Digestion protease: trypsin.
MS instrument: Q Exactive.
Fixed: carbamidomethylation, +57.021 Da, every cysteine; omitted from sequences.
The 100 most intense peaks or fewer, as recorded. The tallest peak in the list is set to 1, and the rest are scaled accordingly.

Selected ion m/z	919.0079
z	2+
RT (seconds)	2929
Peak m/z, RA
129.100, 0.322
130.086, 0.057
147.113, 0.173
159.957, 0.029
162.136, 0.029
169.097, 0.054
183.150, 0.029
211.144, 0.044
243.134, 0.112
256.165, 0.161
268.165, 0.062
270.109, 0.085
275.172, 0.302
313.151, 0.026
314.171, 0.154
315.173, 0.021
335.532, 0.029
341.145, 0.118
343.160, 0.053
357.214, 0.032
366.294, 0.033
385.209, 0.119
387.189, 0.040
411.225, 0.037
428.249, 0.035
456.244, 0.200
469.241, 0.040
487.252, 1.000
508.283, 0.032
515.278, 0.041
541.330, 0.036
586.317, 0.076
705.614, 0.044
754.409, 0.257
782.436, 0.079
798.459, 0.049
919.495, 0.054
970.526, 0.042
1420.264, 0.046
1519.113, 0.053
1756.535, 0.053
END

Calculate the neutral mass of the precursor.
1836.001 Da; that is (m/z − 1.00728) times 2.

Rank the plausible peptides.
AALEALKTGDIPAVPDGAK [99%]

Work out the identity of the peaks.
ion	m/z
y1	147.113
y3	275.172
y5	487.252
y6	586.317
y8	754.409
b3	256.165
b4	385.209
b5	456.244
b9++	428.249
b10	970.526
y1-NH3	130.086
y5-H2O	469.241
a4	357.214
int PA	169.097
int IP-CO	183.150
int IP	211.144
int LE	243.134
int PAV	268.165
int PDG	270.109
int ALE	314.171
int PDGA	341.145
int TGDI	387.189
int ALE 13C	315.173

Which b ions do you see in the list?
b3, b4, b5, b9 and b10.

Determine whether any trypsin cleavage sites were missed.
Cleavage was missed after K7, for a total of 1.